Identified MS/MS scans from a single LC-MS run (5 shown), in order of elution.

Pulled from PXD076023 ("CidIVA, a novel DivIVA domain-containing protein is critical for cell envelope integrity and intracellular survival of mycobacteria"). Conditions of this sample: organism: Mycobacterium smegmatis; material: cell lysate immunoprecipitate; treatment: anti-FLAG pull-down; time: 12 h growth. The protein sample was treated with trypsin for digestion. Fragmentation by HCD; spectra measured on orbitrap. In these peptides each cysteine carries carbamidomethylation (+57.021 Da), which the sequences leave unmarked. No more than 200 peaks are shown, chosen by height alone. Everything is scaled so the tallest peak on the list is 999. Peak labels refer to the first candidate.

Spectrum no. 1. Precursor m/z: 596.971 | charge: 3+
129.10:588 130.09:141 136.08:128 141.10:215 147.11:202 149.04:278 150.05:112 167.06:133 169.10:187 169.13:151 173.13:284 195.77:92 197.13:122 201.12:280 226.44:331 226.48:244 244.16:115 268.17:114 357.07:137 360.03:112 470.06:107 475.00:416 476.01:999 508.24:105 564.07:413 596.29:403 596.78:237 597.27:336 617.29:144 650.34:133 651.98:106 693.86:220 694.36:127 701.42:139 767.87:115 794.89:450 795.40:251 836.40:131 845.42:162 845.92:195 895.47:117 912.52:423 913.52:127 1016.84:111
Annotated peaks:
147.11	y1 +K
701.42	y7
912.52	y9 +PN
650.34	y13^2
693.86	y14^2 +S
794.89	y16^2 +SD
845.42	y17^2 +T
201.12	b2 +VT
129.10	y1-H2O
130.09	y1-NH3
895.47	y9-NH3
836.40	y17-H2O^2
173.13	a2
795.40	y16^2 M+1
845.92	y17^2 M+1
913.52	y9 M+1
Shortlist:
1. VTSDSSDGKPNPASSVLK (prob. 90%)
Elemental formula: C74H125N21O30

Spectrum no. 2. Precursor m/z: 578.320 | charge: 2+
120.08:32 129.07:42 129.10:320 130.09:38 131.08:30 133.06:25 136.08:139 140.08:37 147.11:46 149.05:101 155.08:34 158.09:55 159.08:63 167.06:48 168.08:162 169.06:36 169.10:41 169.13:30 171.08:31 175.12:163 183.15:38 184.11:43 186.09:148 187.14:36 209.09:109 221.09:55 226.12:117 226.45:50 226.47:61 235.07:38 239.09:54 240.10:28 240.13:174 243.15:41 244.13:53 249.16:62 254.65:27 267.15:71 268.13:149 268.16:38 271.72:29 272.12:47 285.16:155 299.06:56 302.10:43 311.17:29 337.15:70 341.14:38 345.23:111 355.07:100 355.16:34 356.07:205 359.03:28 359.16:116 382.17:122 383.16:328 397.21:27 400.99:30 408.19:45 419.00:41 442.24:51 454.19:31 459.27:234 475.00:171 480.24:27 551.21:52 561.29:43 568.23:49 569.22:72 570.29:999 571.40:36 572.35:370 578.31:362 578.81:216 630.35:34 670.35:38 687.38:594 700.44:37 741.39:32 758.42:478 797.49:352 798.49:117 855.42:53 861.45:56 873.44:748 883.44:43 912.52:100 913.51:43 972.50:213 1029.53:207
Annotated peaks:
175.12	y1 +R
345.23	y3 +IG
571.40	y5 +LI
700.44	y6 +E
797.49	y7 +P
912.52	y8 +D
244.13	b2 +DK
359.16	b3 +D
158.09	y1-NH3
226.12	b2-H2O
341.14	b3-H2O
568.23	b5-NH3
397.21	b7-H2O^2
798.49	y7 M+1
Shortlist:
1. DKDPELIIGR (prob. 90%)
Elemental formula: C50H86N14O17
Further peaks fit a co-eluting peptide: QGVDADINGLR (2+, m/z 579.30): b2 186.09, b3 285.16, y4 459.27, y5 572.35, y6 687.38, y7 758.42, y8 873.44, y10 1029.53

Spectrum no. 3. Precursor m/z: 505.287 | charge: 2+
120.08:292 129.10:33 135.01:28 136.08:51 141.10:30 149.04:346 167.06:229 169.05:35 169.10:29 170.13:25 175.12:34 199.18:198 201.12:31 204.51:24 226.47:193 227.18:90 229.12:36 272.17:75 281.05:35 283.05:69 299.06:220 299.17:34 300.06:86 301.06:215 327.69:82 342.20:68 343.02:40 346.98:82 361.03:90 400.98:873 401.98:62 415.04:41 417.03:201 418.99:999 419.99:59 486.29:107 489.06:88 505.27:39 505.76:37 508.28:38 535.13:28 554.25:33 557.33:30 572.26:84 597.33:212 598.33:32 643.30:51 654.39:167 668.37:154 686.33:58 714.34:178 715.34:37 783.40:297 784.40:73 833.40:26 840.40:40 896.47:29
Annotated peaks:
175.12	y1 +R
272.17	y2 +P
597.33	y5 +PVE
299.17	y5^2
668.37	y6 +A
783.40	y7 +D
896.47	y8 +L
227.18	b2 +LL
342.20	b3 +D
199.18	a2
784.40	y7 M+1
Shortlist:
1. LLDAPVEPR (prob. 99%)
Elemental formula: C45H76N12O14

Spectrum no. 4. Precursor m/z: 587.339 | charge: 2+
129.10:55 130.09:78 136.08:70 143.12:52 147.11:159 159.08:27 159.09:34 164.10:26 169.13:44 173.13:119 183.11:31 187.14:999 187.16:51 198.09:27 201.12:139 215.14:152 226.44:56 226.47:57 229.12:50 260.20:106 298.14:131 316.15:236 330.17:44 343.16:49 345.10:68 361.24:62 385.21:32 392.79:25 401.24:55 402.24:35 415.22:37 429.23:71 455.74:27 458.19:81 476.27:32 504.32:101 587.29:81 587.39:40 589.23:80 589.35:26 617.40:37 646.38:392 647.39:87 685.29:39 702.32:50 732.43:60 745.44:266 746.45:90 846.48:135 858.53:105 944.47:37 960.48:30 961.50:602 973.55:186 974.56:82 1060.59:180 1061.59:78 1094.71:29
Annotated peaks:
147.11	y1 +K
260.20	y2 +L
361.24	y3 +T
476.27	y4 +D
589.35	y5 +L
646.38	y6 +G
745.44	y7 +V
858.53	y8 +L
973.55	y9 +D
1060.59	y10 +S
201.12	b2 +LS
316.15	b3 +D
429.23	b4 +L
129.10	y1-H2O
130.09	y1-NH3
183.11	b2-H2O
298.14	b3-H2O
173.13	a2
401.24	a4
229.12	internal-DL
385.21	internal-DLVG
415.22	internal-SDLV
746.45	y7 M+1
974.56	y9 M+1
1061.59	y10 M+1
Shortlist:
1. LSDLVGLDTLK (prob. 99%)
Elemental formula: C52H92N12O18
Further peaks fit a co-eluting peptide: TLDNDIMLIK (2+, m/z 588.32): b2 215.14, b3 330.17, y4 504.32, y5 617.40, y6 732.43, y7 846.48, y8 961.50

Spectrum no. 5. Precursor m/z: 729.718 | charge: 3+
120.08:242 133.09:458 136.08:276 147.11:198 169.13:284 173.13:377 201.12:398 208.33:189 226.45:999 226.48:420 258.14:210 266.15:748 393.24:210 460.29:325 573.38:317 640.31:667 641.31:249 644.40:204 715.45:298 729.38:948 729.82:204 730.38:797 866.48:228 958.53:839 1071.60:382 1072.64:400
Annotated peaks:
460.29	y4
573.38	y5 +L
644.40	y6 +A
715.45	y7 +A
958.53	y9 +NE
1071.60	y10 +I
201.12	b2 +TV
258.14	b3 +G
173.13	a2
Shortlist:
1. TVGMSGADLANVINEAALLTAR (prob. 90%)
Elemental formula: C92H159N27O32S